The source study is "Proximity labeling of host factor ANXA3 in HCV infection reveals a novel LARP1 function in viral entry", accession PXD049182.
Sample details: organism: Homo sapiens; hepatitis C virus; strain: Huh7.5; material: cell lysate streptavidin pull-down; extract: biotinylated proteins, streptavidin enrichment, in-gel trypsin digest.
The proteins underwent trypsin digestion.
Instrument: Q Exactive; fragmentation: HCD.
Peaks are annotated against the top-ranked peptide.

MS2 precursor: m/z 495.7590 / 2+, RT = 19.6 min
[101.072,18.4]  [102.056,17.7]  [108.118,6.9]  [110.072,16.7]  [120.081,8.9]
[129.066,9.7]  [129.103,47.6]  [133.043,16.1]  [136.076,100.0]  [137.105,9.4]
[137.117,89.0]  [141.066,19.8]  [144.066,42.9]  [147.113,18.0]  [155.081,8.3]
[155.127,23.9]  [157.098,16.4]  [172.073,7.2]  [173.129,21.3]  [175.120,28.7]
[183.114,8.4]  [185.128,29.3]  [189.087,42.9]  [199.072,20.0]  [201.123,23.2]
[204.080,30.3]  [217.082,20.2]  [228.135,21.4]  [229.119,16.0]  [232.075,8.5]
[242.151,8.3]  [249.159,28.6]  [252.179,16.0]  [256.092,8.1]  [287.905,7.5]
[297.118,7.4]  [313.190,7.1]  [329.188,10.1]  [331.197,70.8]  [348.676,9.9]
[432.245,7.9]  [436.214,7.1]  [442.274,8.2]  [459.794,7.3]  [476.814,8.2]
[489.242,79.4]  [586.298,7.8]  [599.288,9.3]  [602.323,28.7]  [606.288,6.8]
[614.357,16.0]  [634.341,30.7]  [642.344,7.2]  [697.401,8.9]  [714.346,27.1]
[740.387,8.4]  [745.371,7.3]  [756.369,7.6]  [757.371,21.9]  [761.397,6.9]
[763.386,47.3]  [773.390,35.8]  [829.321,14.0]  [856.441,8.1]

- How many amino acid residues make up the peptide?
  Number of residues: 10.

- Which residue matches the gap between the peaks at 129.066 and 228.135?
  The observed gap, 99.069, agrees with the residue mass of valine (V), 99.068.

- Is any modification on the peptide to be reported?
  Nope.

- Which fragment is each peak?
  101.072 = a2 | 102.056 = imm E | 129.066 = b2 | 129.103 = y1-H2O | 147.113 = y1 | 228.135 = b3 | 313.190 = y3-H2O | 331.197 = y3 | 432.245 = y4 | 634.341 = y6 | 745.371 = y7-H2O | 757.371 = b8 | 763.386 = y7

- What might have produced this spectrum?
  * AGVETTTPSK, probability 0.99

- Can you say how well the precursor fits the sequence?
  The calculated value is m/z 495.7587, and the resulting error is +0.5 ppm.